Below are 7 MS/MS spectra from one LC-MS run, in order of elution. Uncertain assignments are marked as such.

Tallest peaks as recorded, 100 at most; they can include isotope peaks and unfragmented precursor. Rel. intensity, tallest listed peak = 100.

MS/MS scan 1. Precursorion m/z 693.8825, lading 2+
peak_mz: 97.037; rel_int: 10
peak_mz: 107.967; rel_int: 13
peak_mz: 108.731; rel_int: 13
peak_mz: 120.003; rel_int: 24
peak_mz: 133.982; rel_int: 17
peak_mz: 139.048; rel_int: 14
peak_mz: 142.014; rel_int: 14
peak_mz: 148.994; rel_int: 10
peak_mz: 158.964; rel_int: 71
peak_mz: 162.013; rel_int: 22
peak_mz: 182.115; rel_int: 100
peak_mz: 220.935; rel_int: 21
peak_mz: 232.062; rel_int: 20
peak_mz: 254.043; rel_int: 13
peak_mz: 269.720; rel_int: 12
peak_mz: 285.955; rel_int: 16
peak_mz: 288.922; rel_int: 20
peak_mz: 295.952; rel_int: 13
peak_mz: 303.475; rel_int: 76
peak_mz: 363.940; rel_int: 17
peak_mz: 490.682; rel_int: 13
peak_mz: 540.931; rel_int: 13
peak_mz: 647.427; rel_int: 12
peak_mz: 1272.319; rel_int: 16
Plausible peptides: unassigned

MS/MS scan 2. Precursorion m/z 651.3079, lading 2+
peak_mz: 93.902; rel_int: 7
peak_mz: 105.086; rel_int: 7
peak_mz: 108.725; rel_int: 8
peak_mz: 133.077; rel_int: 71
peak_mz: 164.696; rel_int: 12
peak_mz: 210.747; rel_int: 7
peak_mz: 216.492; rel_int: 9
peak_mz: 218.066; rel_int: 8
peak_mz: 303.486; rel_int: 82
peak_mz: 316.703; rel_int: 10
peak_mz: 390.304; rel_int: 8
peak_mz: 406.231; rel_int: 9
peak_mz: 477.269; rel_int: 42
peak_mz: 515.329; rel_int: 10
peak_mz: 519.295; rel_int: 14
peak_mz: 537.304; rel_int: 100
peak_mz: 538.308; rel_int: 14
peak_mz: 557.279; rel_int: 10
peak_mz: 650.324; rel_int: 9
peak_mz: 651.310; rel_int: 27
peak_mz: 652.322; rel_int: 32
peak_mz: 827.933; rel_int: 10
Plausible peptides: unidentified

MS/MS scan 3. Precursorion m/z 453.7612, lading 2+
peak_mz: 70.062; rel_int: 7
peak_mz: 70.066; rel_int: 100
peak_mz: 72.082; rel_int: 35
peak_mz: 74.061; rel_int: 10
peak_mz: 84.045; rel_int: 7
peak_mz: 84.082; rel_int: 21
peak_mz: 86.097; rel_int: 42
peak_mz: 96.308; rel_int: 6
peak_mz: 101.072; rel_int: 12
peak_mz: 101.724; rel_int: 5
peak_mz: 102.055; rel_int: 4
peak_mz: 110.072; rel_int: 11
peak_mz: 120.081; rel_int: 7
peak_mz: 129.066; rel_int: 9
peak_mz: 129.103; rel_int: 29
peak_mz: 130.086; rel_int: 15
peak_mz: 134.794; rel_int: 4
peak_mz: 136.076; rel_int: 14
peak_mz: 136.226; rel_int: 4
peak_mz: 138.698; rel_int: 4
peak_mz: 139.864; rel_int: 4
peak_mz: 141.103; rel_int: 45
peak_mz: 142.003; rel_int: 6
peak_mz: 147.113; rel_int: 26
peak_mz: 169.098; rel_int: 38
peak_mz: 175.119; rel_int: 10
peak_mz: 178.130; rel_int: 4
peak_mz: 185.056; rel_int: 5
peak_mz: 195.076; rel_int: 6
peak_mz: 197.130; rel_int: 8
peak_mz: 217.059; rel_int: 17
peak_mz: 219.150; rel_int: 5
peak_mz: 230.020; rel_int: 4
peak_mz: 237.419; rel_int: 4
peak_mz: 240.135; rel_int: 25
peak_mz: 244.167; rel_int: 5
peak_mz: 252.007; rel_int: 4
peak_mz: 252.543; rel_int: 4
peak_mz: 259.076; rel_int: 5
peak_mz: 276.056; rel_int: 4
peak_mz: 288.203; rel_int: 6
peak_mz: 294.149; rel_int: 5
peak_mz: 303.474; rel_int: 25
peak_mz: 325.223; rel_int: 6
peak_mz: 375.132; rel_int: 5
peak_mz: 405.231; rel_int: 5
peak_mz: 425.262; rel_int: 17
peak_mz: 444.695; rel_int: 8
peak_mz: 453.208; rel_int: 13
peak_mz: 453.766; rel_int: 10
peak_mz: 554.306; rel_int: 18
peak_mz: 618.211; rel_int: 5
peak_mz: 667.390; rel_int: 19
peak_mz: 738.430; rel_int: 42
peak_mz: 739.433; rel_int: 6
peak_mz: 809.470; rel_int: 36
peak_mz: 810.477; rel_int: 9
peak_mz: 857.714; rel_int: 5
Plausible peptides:
1. PAALEHLR (confidence 0.90)
Fragment ions:
  70.066 imm P
  84.045 imm E-H2O
  86.097 imm L/I
  102.055 imm E
  110.072 imm H
  141.103 a_2
  169.098 b_2
  175.119 y_1
  240.135 b_3
  288.203 y_2
  405.231 y_7 2+
  425.262 y_3
  453.766 parent 2+
  554.306 y_4
  667.390 y_5
  738.430 y_6
  739.433 y_6 isotope
  809.470 y_7
  810.477 y_7 isotope

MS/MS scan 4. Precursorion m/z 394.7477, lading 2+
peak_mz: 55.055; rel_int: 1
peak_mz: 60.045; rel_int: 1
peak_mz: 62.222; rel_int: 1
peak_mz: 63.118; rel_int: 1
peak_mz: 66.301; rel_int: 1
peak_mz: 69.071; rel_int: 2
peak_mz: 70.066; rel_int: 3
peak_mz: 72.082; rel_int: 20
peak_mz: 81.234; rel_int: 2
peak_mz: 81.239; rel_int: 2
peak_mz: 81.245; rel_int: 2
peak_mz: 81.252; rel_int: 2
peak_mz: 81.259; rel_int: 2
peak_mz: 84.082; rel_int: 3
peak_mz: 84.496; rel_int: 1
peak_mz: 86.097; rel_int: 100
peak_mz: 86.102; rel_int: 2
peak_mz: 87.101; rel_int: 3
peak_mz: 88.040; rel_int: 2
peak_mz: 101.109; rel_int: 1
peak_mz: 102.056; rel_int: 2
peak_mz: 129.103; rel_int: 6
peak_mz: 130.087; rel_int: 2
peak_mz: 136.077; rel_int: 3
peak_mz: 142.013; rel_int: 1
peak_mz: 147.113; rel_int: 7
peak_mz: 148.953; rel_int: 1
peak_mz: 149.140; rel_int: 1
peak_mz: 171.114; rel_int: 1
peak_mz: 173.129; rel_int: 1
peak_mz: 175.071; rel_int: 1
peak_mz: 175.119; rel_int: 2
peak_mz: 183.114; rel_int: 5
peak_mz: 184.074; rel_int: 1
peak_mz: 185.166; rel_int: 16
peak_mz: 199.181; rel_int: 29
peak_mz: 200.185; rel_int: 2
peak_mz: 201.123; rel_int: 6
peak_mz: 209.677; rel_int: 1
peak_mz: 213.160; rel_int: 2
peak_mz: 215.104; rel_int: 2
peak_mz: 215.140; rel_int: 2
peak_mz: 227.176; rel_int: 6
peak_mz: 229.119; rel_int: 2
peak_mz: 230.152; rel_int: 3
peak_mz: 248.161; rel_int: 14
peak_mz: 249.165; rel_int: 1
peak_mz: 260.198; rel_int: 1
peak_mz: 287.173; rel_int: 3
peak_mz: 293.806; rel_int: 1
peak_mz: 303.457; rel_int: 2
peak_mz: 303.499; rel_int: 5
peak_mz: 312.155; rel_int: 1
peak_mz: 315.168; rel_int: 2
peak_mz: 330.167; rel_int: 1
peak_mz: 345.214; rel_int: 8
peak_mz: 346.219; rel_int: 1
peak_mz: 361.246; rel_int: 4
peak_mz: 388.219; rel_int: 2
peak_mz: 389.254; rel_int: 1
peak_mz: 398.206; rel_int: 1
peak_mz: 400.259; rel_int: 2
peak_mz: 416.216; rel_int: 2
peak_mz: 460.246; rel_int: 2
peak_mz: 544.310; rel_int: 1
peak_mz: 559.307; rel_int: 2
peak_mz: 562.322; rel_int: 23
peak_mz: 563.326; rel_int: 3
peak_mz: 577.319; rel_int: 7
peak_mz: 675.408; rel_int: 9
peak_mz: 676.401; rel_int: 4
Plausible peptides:
1. ILGSGLTK (confidence 0.75)
2. another sequence or form (confidence 0.25)
Fragment ions:
  60.045 imm S
  84.082 imm K-NH3
  86.097 imm L/I
  87.101 imm L/I isotope
  101.109 imm K
  129.103 y_1-H2O
  130.087 y_1-NH3
  147.113 y_1
  171.114 int LG
  199.181 a_2
  200.185 a_2 isotope
  201.123 y_4-NH3 2+
  215.140 int LT
  227.176 b_2
  230.152 y_2-H2O
  248.161 y_2
  249.165 y_2 isotope
  315.168 int LGSG
  361.246 y_3
  400.259 y_4-H2O
  544.310 y_6-H2O
  562.322 y_6
  563.326 y_6 isotope
  675.408 y_7

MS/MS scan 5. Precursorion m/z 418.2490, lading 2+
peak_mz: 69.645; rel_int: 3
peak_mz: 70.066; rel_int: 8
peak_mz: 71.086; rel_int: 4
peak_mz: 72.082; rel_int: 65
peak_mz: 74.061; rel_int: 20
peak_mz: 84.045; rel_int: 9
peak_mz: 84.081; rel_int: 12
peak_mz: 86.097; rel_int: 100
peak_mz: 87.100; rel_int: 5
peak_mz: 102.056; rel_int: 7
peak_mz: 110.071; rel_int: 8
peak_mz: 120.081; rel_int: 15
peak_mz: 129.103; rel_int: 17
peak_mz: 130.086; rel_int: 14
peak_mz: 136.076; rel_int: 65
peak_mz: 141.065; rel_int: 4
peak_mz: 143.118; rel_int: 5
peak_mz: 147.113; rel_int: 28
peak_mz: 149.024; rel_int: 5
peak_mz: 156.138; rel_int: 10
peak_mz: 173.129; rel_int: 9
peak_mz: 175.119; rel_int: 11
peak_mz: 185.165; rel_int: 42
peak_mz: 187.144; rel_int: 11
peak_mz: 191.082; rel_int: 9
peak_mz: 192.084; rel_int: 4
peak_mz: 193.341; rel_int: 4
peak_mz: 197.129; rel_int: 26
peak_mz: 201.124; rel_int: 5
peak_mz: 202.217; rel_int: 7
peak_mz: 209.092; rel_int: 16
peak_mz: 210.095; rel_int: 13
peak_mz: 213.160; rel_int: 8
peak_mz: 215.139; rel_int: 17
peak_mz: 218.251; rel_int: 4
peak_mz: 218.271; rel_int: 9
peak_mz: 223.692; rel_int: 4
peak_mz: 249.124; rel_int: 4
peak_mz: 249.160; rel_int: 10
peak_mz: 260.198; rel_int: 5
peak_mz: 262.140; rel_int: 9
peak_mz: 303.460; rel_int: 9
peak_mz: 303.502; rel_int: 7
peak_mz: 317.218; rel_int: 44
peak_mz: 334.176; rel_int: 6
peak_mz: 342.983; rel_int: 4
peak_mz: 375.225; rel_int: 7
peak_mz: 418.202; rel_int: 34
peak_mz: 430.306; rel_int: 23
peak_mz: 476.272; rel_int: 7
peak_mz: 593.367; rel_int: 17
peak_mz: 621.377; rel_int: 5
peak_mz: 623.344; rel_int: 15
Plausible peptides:
1. VLFTLDK (confidence 0.85)
2. ELYLGLK (confidence 0.10)
Another sequence also explains some of the peaks.
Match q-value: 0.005
Fragment ions for the leading candidate:
  72.082 imm V
  74.061 imm T
  84.081 imm K-NH3
  86.097 imm L/I
  87.100 imm L/I isotope
  120.081 imm F
  129.103 y_1-H2O
  130.086 y_1-NH3
  147.113 y_1
  185.165 a_2
  187.144 int TL-CO
  197.129 int TL-H2O
  213.160 b_2
  215.139 int TL
  249.124 int FT
  262.140 y_2
  375.225 y_3
  476.272 y_4
  623.344 y_5

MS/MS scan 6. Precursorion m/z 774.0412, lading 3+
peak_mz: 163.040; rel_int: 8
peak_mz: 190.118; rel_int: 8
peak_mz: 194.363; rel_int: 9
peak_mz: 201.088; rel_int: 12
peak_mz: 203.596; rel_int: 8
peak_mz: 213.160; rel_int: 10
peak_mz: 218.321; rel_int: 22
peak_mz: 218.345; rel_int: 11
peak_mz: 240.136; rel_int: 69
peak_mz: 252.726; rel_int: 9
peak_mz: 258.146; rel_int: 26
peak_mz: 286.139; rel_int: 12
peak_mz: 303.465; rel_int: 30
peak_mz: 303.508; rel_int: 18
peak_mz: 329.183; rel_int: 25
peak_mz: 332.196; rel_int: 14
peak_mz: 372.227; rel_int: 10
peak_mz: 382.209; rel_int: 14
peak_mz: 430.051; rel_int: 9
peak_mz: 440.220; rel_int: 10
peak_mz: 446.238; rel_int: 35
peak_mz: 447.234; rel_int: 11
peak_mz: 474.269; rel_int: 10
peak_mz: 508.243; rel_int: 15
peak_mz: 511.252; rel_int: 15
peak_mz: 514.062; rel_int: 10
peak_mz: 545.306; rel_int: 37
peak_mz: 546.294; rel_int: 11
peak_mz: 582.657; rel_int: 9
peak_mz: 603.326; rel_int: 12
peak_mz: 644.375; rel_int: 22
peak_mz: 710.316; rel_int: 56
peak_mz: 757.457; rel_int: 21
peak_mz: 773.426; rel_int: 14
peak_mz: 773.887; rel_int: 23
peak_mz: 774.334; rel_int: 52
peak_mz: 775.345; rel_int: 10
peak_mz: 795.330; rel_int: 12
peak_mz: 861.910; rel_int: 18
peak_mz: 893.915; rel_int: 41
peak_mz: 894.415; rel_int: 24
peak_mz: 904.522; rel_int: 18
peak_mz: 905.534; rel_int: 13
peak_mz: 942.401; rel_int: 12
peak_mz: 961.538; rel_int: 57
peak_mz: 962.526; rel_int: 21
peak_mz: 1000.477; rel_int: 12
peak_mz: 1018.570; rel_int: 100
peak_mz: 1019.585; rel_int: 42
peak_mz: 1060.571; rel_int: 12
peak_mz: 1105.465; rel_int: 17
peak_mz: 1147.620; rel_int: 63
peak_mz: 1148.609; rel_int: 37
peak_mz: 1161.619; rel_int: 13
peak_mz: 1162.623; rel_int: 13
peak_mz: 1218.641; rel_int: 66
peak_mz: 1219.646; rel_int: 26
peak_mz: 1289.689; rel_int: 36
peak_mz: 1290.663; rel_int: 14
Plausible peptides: not identified
Part of the spectrum fits: GTVAAEGGFLVVNGQK (2+), giving b_3 258.146, b_4 329.183, y_4 446.238, y_5 545.306, y_6 644.375, y_7 757.457, y_8 904.522, y_10 1018.570, y_12 1218.641, y_13 1289.689

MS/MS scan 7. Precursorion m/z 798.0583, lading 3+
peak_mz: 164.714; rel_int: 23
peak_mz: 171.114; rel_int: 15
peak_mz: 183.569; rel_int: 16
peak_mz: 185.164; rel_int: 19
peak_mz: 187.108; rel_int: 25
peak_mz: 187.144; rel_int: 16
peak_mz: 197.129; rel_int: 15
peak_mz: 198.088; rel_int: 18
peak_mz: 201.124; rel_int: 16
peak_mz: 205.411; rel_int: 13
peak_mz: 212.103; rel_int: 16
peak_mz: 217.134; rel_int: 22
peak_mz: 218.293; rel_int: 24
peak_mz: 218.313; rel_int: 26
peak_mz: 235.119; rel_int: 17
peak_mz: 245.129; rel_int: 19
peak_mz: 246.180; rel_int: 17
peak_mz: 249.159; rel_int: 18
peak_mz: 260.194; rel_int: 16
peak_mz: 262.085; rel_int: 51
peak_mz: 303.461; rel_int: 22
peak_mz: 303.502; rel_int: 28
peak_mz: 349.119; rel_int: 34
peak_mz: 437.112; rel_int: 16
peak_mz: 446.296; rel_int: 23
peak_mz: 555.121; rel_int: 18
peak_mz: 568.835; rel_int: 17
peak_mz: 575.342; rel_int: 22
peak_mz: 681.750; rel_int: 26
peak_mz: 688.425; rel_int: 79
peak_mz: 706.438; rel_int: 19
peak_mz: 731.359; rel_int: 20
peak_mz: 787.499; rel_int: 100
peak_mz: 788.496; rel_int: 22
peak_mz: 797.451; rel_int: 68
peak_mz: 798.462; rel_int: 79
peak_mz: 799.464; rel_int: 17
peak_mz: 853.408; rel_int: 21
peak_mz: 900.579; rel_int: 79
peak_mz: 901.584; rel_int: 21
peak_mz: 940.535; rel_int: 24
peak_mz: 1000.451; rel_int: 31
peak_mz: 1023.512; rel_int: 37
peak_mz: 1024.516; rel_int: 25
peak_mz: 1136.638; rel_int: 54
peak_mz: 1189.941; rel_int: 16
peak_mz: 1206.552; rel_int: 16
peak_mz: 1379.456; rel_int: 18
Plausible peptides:
1. M[+15.9949]NSPNPHSSC[+58.0055]YSLLVLESIVK (confidence 0.90)
Fragment ions:
  198.088 b_2-CH4SO
  246.180 y_2
  262.085 b_2
  349.119 b_3
  446.296 y_4
  575.342 y_5
  681.750 b_12-NH3 2+
  688.425 y_6
  787.499 y_7
  788.496 y_7 isotope
  900.579 y_8
  901.584 y_8 isotope

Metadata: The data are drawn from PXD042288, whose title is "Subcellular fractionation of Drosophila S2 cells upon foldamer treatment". Taxon: Drosophila melanogaster. The study examines how synthetic foldamers that mimic double-stranded DNA affect the chromatin-bound proteome, with a focus on interference with the origin recognition complex. Drosophila cells were grown with 10 µM foldamer or without foldamer for 48 h, then separated into subcellular fractions for proteomic comparison. Cells were separated with a subcellular protein fractionation kit with an adapted MNase step, then digested by iST with SP3. Peptides were run on nanoLC C18 with a 50-min gradient and DDA on a Q Exactive HF or Orbitrap Exploris 480. The sample: material: cultured cells; medium: Schneider's Drosophila medium; time: 48 h. Digestion protease: trypsin. Acquisition details: instrument Q Exactive HF, fragmentation HCD.